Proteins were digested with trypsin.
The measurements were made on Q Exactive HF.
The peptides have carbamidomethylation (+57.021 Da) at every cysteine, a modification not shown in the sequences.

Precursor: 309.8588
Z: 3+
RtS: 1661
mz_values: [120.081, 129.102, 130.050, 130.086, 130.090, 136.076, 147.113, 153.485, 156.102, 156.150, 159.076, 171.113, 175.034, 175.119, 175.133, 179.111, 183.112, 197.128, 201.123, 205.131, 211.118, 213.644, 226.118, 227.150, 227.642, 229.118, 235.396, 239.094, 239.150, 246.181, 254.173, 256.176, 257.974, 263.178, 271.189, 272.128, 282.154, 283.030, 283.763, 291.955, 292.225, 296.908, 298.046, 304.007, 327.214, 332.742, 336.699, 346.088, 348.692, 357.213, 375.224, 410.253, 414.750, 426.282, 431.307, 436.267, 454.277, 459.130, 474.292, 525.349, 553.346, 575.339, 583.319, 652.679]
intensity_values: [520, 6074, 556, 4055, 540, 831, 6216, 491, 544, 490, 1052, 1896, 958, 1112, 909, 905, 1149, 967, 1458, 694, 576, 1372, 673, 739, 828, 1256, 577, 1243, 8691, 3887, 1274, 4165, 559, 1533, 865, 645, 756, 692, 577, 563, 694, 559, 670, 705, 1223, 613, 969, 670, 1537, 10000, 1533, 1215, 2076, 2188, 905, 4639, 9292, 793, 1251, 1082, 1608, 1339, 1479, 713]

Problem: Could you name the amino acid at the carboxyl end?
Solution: It is lysine (K).

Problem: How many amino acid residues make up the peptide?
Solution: It contains 8 residues.

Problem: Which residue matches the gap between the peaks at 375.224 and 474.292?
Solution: Here the gap is 99.068, a match for valine (V) with its residue mass of 99.068.

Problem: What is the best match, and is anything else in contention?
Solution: {"VRPTVEVK": "99%"}

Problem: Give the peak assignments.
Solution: b2-NH3 2+ (120.081) | y1-H2O (129.102) | y1-NH3 (130.086) | y1 (147.113) | y3-H2O 2+ (179.111) | TV-H2O internal (183.112) | TV internal (201.123) | b4 2+ (227.642) | VE internal (229.118) | b2-NH3 (239.150) | y2 (246.181) | b2 (256.176) | y6 2+ (336.699) | y3-H2O (357.213) | y3 (375.224) | y7 2+ (414.750) | a4 (426.282) | b4-H2O (436.267) | b4 (454.277) | y4 (474.292) | a5 (525.349) | b5 (553.346) | y5 (575.339)